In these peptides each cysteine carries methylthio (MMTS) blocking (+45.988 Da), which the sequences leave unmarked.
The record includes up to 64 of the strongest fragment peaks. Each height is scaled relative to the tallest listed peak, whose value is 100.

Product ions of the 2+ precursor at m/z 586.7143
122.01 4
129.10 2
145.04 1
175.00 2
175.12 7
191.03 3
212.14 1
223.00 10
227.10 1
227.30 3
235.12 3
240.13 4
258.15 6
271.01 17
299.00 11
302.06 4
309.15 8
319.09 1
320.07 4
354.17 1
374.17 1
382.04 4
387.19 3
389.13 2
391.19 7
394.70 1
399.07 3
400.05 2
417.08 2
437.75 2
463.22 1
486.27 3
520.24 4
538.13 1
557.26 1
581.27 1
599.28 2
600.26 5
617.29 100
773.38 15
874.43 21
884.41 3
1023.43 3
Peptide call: CCTK(+27.99)PESER
Est. probability: 90%
Theoretical neutral mass: 1171.4130 Da; Share of listed intensity explained: 80%; Backbone bonds with an ion: 7 of 8; Protein's organism: Bos taurus; Observed mass: 1171.414 Da; Order taken from the database: S7-E8
Peaks accounted for:
175.12,y_1+
391.19,y_3+
520.24,y_4+
617.29,y_5+
309.15,y_5++
773.38,y_6+
387.19,y_6++
874.43,y_7+
1023.43,y_8+
299.00,b_2+
400.05,b_3+
374.17,y_3-NH3+
599.28,y_5-H2O+
600.26,y_5-NH3+
382.04,b_3-H2O+
538.13,b_4-H2O+
122.01,a_1+
271.01,a_2+
227.10,int(PE)
240.13,int(TK(+27.99)-H2O)
258.15,int(TK(+27.99))

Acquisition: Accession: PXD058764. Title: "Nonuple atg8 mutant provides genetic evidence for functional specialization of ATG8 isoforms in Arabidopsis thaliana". Sample organism: Arabidopsis thaliana. Sample conditions: strain: Col-0; material: seedlings, 7-day-old; extract: streptavidin pull-down of biotinylated proteins, on-bead trypsin digest. Protein cleavage by trypsin. Instrument: Orbitrap Exploris 480, HCD.